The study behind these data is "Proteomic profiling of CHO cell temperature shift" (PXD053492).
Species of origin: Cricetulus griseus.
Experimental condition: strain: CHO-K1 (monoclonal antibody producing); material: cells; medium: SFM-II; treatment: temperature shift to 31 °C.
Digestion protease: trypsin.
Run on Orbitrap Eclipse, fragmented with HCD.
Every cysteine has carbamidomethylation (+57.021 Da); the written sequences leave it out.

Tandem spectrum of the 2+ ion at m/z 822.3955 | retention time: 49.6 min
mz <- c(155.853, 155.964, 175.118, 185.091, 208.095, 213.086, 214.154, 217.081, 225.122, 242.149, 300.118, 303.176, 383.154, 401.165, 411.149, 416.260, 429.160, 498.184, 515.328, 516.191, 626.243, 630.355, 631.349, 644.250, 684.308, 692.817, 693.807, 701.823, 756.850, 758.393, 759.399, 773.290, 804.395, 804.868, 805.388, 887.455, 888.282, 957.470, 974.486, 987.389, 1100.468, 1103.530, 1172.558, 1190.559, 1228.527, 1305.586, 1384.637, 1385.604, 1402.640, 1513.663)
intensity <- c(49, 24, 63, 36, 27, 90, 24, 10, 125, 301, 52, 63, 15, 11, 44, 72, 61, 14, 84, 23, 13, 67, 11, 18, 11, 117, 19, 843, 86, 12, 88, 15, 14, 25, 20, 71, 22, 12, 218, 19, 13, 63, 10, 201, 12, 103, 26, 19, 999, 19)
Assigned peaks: y1 +R at 175.12, y2 +Q at 303.18, y3 +I at 416.26, y4 +V at 515.33, y5 +D at 630.36, y6 +E at 759.40, y7 +Q at 887.46, y8 +S at 974.49, y9 +E at 1103.53, y10 +S at 1190.56, y11 +D at 1305.59, y12 +P at 1402.64, y12++ at 701.82, b2 +IQ at 242.15, b11 at 1228.53, y10-H2O at 1172.56, y12-H2O at 1384.64, y12-NH3 at 1385.60, y12-H2O++ at 692.82, y13-NH3 at 1513.66, y13-H2O++ at 756.85, b2-NH3 at 225.12, a2 at 214.15, internal-PD-CO at 185.09, internal-PD at 213.09, internal-SE at 217.08, internal-PDS at 300.12, internal-PDSE at 429.16, internal-PDSES at 516.19, internal-PDSESQ at 644.25
Leading candidate: IQPDSESQEDVIQR [confident, 99%]
Mods: none; Formula: C67H110N20O28; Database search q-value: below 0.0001; Order not fixed by the main ion series: I1-Q2